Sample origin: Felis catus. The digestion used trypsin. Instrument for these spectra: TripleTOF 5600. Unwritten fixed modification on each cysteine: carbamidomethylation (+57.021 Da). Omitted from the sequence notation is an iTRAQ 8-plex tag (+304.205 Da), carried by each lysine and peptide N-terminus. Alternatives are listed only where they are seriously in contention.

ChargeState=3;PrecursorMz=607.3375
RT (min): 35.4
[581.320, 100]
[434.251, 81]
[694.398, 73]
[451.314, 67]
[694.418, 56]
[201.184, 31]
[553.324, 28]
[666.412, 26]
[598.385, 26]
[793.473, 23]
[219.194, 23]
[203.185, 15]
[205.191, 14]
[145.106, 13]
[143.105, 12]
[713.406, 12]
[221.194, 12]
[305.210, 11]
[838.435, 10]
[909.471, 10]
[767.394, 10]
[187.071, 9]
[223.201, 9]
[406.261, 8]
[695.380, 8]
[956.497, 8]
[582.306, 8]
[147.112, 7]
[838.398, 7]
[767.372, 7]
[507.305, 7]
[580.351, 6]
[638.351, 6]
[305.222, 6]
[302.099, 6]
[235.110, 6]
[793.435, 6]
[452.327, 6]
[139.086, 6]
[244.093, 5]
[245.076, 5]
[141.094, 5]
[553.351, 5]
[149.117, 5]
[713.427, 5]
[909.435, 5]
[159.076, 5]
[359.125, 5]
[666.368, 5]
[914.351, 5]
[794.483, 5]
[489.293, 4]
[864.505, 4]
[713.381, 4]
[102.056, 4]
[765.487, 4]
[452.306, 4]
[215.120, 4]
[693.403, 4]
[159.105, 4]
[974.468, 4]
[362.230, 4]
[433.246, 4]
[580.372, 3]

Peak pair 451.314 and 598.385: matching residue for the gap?
Gap 147.071: phenylalanine (F), residue mass 147.068.

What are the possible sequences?
EFLVAGGEDFK, probability 0.99

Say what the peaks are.
int(GE-CO): 159.076
int(GE): 187.071
int(GGE): 244.093
int(ED): 245.076
cleaved tag: 305.210
a1+: 406.261
b1+: 434.251
y1+: 451.314
a2+: 553.324
y2-H2O+: 580.372
b2+: 581.320
y2+: 598.385
a3+: 666.412
b3+: 694.398
y3+: 713.406
b4+: 793.473
b4+ isotope: 794.483
b5+: 864.505
y6+: 956.497

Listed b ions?
b1, b2, b3, b4 and b5.

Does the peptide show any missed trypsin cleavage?
Missed sites: 0.

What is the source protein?
Serine-threonine kinase receptor-associated protein (STRAP, A0ABI7Z2K7), residues 236 to 246.

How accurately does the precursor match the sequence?
Calculation gives m/z 607.3399, hence an error of -3.9 ppm.